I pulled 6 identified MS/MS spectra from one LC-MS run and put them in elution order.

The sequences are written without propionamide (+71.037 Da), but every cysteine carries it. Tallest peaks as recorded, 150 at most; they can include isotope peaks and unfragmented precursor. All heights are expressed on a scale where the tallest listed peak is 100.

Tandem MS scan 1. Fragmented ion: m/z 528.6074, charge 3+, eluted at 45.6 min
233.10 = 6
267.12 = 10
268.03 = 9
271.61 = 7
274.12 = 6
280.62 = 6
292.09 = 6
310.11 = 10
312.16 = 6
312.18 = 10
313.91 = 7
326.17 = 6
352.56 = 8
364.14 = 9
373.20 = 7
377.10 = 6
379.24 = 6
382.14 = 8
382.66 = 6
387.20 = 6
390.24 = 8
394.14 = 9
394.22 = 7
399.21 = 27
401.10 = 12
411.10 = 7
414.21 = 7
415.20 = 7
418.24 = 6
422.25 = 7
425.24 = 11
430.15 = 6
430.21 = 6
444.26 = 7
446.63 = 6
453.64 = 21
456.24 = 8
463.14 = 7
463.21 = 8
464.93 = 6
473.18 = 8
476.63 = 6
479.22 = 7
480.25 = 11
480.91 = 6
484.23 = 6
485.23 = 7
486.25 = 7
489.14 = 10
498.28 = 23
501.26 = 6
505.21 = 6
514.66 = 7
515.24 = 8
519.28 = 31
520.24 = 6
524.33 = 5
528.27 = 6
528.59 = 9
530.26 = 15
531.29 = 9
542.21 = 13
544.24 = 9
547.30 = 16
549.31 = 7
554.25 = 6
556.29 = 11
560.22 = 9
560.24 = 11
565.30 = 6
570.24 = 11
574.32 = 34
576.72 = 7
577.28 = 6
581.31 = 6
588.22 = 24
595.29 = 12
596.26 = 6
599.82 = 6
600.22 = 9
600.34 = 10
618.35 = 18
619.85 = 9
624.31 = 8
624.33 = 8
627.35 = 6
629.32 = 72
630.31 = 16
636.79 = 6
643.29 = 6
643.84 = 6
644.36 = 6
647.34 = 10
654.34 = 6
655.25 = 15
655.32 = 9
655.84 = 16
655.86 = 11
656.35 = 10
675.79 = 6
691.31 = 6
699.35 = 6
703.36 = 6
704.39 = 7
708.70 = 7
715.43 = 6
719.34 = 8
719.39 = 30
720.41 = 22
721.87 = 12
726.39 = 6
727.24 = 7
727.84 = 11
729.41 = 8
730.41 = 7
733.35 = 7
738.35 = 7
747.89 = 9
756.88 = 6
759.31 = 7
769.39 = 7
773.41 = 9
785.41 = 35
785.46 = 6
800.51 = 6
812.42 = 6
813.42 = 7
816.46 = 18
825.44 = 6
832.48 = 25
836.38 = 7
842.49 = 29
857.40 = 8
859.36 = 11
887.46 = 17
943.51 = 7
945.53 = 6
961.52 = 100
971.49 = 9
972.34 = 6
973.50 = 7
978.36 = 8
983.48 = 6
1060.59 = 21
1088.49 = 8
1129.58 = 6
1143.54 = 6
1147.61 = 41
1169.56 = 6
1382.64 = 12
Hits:
- AAMYSVEITVEKDK 99%
Ion assignments:
390.24,y(3)
519.28,y(4)
618.35,y(5)
719.39,y(6)
832.48,y(7)
961.52,y(8)
1060.59,y(9)
1147.61,y(10)
574.32,y(10)(2+)
655.84,y(11)(2+)
756.88,y(13)(2+)
719.34,b(13)(2+)
501.26,y(4)-H2O
600.34,y(5)-H2O
943.51,y(8)-H2O
565.30,y(10)-H2O(2+)
647.34,y(11)-NH3(2+)
747.89,y(13)-H2O(2+)
364.14,int MYS-H2O
382.14,int MYS
656.35,y(11)(2+) M+1

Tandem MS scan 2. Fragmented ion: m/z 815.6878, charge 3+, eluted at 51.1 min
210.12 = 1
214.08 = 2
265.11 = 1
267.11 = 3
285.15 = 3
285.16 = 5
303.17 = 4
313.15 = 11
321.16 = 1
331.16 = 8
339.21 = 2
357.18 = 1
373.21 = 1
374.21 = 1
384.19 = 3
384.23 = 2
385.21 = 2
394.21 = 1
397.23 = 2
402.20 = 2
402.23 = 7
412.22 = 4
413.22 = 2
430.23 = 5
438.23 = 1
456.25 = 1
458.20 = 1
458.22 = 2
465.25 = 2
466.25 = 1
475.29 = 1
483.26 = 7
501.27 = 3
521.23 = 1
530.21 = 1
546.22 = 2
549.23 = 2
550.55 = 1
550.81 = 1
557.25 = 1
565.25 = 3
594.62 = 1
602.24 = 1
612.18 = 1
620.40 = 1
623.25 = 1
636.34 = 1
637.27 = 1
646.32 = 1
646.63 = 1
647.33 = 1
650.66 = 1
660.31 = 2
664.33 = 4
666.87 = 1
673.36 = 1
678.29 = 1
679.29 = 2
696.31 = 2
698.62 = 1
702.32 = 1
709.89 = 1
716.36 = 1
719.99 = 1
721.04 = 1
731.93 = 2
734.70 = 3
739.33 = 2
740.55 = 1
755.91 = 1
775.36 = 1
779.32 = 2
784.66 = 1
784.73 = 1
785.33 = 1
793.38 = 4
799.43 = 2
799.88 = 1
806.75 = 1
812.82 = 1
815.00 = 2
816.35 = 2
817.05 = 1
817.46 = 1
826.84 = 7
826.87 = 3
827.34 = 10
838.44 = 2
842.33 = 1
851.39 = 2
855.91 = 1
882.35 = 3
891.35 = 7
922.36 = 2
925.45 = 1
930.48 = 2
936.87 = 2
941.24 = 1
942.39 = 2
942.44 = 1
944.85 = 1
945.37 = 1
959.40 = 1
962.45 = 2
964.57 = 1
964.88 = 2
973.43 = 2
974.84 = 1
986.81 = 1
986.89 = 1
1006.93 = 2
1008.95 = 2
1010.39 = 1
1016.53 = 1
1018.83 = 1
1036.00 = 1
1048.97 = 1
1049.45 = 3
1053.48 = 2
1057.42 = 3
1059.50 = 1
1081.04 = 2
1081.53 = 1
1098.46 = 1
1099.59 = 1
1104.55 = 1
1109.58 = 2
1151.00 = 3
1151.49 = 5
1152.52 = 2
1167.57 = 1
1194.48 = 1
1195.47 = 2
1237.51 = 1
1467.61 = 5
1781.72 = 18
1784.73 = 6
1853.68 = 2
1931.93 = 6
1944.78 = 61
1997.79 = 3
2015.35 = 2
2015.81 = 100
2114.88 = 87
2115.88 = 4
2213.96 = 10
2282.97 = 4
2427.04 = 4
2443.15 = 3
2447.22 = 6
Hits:
- GSSVVAYEGQSWHDYCFHCK 99%
Ion assignments:
321.16,y(2)
458.22,y(3)
779.32,y(5)
942.39,y(6)
1057.42,y(7)
1194.48,y(8)
1467.61,y(10)
826.84,y(12)(2+)
1781.72,y(13)
891.35,y(13)(2+)
1944.78,y(14)
2015.81,y(15)
2114.88,y(16)
2213.96,y(17)
1151.00,y(18)(2+)
331.16,b(4)
430.23,b(5)
501.27,b(6)
664.33,b(7)
793.38,b(8)
882.35,y(13)-H2O(2+)
1997.79,y(15)-H2O
1049.45,y(16)-NH3(2+)
1098.46,y(17)-H2O(2+)
2282.97,y(18)-H2O
214.08,b(3)-H2O
313.15,b(4)-H2O
412.22,b(5)-H2O
483.26,b(6)-H2O
646.32,b(7)-H2O
775.36,b(8)-H2O
303.17,a(4)
402.23,a(5)
636.34,a(7)
647.33,b(7)-H2O M+1
827.34,y(12)(2+) M+1
1151.49,y(18)(2+) M+1
2115.88,y(16) M+1

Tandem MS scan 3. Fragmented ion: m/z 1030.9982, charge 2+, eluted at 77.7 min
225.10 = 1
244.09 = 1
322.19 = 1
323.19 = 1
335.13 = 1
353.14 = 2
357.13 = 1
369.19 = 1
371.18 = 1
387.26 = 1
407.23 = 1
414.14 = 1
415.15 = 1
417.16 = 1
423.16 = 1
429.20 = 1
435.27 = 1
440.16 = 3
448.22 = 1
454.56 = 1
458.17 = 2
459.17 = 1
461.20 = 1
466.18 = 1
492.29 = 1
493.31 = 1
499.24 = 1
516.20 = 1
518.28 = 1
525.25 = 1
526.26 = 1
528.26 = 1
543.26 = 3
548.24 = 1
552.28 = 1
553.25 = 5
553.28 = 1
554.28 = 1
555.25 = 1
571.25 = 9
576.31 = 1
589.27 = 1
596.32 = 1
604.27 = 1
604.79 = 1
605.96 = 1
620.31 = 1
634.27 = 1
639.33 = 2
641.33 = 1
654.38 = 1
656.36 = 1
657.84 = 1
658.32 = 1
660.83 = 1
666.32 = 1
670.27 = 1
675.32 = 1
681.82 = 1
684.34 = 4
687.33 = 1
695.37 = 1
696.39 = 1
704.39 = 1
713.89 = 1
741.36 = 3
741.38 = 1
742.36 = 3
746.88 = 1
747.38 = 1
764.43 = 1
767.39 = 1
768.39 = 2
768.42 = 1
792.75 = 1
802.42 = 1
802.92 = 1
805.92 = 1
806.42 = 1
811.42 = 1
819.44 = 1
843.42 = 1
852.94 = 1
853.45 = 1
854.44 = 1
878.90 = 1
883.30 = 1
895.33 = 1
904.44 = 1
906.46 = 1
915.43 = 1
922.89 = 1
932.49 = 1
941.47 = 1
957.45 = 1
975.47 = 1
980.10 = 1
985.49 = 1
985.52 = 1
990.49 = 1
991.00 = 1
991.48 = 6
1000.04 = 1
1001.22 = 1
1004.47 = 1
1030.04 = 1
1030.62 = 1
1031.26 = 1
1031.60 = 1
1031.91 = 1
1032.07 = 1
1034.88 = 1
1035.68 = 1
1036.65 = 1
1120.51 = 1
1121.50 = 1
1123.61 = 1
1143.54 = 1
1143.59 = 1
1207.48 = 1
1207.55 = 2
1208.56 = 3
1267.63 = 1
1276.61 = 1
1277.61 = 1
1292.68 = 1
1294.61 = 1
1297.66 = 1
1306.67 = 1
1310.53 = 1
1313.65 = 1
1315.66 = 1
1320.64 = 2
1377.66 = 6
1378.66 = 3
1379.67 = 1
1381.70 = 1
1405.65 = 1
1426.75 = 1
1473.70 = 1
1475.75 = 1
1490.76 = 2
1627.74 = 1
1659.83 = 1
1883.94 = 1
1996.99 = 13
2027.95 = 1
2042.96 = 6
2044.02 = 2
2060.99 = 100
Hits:
- [-17.0265]-QACTLLGISESHQM[+15.9949]GIFR 99%
Ion assignments:
322.19,y(2)
435.27,y(3)
492.29,y(4)
639.33,y(5)
767.39,y(6)
904.44,y(7)
991.48,y(8)
1120.51,y(9)
1207.55,y(10)
604.27,y(10)(2+)
1320.64,y(11)
660.83,y(11)(2+)
1377.66,y(12)
1490.76,y(13)
802.42,y(14)(2+)
852.94,y(15)(2+)
975.47,y(17)(2+)
357.13,b(3)
458.17,b(4)
571.25,b(5)
684.34,b(6)
741.36,b(7)
854.44,b(8)
941.47,b(9)
1294.61,b(12)
1426.75,y(13)-CH4SO
1473.70,y(13)-NH3
440.16,b(4)-H2O
553.25,b(5)-H2O
666.32,b(6)-H2O
1276.61,b(12)-H2O
1405.65,b(13)-NH3
543.26,a(5)
2060.99,parent
459.17,b(4) M+1
802.92,y(14)(2+) M+1
1121.50,y(9) M+1
1277.61,b(12)-H2O M+1
1378.66,y(12) M+1
1379.67,y(12) M+2

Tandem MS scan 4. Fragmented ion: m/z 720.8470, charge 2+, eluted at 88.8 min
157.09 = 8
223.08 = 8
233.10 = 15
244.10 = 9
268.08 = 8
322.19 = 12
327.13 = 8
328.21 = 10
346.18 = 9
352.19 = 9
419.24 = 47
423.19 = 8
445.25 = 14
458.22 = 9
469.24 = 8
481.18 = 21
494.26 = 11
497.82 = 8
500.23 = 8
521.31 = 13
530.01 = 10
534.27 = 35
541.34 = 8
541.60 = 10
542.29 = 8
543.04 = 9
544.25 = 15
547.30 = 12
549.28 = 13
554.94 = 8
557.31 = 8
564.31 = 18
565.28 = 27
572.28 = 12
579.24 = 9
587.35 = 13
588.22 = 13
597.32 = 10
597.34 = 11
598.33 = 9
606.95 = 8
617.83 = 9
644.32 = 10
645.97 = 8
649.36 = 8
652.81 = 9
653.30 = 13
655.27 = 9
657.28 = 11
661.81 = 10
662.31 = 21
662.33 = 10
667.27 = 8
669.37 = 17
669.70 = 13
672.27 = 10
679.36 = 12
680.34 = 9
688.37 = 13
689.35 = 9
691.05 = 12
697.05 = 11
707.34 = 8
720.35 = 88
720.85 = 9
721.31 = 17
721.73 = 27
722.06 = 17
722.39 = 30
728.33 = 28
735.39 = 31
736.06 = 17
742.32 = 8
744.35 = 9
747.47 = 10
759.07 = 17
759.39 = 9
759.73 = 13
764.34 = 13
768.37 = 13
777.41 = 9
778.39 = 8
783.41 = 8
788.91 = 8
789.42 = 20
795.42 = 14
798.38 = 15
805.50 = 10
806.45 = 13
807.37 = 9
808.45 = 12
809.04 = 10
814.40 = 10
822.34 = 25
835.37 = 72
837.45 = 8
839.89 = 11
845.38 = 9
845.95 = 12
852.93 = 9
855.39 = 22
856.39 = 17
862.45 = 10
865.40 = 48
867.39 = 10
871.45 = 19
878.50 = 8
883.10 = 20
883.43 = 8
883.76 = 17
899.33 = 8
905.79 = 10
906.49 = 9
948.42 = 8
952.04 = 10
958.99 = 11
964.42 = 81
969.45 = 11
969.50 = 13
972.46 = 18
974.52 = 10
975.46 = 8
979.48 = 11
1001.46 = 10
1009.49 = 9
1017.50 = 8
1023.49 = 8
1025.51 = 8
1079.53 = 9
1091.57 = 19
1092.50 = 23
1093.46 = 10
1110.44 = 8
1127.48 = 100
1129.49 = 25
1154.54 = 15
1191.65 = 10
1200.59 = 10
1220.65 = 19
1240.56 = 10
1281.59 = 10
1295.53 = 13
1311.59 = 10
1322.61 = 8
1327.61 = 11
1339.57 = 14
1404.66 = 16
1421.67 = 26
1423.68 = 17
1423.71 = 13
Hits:
- LSIYEDWDPFR 99%
Ion assignments:
322.19,y(2)
419.24,y(3)
534.27,y(4)
835.37,y(6)
964.42,y(7)
1127.48,y(8)
1240.56,y(9)
1327.61,y(10)
1110.44,y(8)-NH3

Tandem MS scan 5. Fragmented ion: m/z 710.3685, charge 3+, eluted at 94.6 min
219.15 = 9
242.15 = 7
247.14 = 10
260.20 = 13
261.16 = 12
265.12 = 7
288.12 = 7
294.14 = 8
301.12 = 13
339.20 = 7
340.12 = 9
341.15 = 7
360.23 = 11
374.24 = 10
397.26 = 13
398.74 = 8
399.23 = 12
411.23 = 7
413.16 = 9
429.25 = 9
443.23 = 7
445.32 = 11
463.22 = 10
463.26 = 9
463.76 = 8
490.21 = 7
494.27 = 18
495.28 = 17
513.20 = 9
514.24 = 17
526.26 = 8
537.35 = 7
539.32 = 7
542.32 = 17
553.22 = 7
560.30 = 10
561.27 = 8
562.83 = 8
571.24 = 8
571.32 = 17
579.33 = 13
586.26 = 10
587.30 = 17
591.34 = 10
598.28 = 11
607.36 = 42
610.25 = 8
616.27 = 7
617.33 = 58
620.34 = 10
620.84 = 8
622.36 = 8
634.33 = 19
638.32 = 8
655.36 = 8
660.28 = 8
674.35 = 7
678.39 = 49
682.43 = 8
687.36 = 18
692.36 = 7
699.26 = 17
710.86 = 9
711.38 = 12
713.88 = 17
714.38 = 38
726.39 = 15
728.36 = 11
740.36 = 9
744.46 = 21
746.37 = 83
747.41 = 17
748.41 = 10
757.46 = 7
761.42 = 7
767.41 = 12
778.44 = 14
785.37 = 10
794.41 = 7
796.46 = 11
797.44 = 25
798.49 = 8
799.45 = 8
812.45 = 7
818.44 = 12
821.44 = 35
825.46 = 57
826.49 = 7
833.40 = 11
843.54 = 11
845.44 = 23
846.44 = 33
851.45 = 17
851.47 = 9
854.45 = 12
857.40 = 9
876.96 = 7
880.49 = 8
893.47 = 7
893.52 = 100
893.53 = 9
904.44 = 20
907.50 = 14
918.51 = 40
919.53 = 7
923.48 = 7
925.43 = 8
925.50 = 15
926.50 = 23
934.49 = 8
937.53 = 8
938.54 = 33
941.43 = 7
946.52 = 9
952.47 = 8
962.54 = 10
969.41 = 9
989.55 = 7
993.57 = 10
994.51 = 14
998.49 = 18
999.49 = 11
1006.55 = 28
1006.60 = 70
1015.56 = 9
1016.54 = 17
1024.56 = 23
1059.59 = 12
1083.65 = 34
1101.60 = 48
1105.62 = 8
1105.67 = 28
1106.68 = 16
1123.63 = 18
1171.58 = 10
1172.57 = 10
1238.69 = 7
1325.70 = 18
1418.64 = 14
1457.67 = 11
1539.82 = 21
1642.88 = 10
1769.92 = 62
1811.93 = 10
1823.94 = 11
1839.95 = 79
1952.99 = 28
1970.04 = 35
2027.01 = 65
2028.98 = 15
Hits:
- VFLIYEGYEGLVEGGENIK 90%
Ion assignments:
260.20,y(2)
374.24,y(3)
560.30,y(5)
617.33,y(6)
746.37,y(7)
845.44,y(8)
1015.56,y(10)
247.14,b(2)
360.23,b(3)
1171.58,b(10)
728.36,y(7)-H2O
747.41,b(6)-H2O
219.15,a(2)
748.41,b(6)-H2O M+1

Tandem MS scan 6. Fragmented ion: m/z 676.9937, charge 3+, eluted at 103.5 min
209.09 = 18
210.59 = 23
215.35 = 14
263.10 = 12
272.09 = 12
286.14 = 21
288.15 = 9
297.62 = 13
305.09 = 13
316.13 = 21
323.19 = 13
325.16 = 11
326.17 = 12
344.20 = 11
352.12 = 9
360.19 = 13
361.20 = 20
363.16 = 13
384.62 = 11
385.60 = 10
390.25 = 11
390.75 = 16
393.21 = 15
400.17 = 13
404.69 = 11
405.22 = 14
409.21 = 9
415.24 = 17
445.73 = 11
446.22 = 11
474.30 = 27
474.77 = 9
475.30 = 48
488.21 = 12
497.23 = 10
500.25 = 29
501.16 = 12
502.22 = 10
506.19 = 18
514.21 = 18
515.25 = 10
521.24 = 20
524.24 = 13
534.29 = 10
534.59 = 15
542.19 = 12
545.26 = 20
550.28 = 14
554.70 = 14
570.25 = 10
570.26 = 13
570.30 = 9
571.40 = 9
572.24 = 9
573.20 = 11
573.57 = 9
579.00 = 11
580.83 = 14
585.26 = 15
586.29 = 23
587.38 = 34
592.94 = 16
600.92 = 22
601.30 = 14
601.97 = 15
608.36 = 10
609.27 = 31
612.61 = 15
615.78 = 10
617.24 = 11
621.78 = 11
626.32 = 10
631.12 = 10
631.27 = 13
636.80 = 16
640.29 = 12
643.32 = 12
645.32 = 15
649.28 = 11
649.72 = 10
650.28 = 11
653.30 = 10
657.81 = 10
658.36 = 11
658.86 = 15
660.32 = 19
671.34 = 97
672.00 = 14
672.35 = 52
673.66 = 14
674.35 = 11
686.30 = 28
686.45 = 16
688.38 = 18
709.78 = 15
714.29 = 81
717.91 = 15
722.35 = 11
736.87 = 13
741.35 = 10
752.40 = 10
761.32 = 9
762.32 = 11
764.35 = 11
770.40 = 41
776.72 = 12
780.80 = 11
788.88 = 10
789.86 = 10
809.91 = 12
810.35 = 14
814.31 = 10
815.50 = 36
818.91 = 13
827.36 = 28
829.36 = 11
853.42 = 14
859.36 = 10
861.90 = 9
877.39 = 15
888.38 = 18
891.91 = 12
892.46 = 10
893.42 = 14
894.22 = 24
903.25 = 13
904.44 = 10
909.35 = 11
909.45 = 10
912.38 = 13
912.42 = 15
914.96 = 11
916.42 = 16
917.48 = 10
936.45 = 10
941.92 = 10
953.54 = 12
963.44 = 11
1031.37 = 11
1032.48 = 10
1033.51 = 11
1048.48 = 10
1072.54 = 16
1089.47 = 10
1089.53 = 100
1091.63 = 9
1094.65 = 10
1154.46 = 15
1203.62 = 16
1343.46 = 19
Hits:
- AENPQCLLGDFVTEFFK 90%
Ion assignments:
570.30,y(4)
671.34,y(5)
770.40,y(6)
917.48,y(7)
1032.48,y(8)
1089.53,y(9)
545.26,y(9)(2+)
658.36,y(11)(2+)
914.96,y(15)(2+)
714.29,b(6)
827.36,b(7)
752.40,y(6)-H2O
736.87,y(12)-NH3(2+)
810.35,b(7)-NH3
286.14,int LGD
400.17,int PQC
514.21,int NPQC
658.86,y(11)(2+) M+1
672.35,y(5) M+1

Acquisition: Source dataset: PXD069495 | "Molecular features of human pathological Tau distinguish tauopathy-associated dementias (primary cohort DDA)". Species: Homo sapiens. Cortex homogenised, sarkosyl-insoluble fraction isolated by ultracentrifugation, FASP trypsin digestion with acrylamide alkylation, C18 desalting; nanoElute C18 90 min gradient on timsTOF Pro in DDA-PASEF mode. Experimental condition: material: cerebral cortex; clinical group: chronic traumatic encephalopathy; extract: sarkosyl-insoluble fraction. Peptides were produced with trypsin as the protease. Mass spectrometer used: timsTOF Pro.